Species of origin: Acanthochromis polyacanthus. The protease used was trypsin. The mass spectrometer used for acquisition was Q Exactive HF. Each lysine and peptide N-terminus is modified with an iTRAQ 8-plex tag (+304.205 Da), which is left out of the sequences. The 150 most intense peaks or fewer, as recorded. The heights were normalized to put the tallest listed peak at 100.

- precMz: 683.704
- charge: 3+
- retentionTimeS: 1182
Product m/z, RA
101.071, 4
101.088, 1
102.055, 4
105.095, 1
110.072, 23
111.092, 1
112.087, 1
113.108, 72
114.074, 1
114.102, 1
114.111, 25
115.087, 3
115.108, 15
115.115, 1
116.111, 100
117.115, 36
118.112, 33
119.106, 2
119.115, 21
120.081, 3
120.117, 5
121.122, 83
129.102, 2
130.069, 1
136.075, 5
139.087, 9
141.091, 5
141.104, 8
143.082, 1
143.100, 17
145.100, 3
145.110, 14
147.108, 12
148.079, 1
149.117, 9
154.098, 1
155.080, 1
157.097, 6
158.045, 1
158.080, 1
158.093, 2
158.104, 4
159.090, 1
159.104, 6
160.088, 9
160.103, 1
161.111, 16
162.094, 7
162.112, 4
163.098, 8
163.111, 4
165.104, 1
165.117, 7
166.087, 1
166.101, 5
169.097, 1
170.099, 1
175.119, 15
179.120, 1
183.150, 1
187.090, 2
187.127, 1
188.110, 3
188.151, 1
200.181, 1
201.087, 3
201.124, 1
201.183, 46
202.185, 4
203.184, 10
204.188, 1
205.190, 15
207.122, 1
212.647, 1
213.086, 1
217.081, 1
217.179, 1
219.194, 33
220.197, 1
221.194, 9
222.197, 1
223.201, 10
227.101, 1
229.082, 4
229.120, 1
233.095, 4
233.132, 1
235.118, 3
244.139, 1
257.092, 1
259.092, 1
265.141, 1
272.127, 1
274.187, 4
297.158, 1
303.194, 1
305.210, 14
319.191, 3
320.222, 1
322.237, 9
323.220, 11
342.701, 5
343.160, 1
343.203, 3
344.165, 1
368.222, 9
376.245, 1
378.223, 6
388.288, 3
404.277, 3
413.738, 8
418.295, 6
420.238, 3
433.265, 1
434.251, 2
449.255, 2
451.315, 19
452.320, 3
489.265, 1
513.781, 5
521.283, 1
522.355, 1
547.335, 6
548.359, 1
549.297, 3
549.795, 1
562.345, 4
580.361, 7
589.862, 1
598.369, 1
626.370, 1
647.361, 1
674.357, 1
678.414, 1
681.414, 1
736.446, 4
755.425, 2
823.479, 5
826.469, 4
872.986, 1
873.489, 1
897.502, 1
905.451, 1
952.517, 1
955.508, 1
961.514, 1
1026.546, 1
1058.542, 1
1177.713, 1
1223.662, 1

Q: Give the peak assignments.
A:
y(1): 451.315
y(2): 580.361
y(4): 736.446
y(5): 823.479
y(6): 952.517
b(1): 418.295
b(2): 547.335
b(3)^2: 342.701
b(4): 755.425
b(4)^2: 378.223
b(5): 826.469
b(5)^2: 413.738
b(6): 897.502
b(6)^2: 449.255
b(7): 1026.546
b(7)^2: 513.781
b(8)^2: 549.297
y(2)-H2O: 562.345
y(11)-H2O^2: 674.357
internal-AAAE: 343.160
imm E: 102.055
imm H: 110.072
cleaved tag: 305.210
reporter ion: 113.108
reporter ion: 114.102
reporter ion: 114.111
reporter ion: 115.108
reporter ion: 115.115
reporter ion: 116.111
reporter ion: 117.115
reporter ion: 118.112
reporter ion: 119.106
reporter ion: 119.115
reporter ion: 120.117
reporter ion: 121.122
b(3)^2 isotope: 343.203
y(1) isotope: 452.320
b(8)^2 isotope: 549.795

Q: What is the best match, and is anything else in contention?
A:
1) LEHAAAEAESGVEK (confident, 99%)

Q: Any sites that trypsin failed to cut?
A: No.

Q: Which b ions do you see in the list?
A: b1, b2, b3, b4, b5, b6, b7 and b8.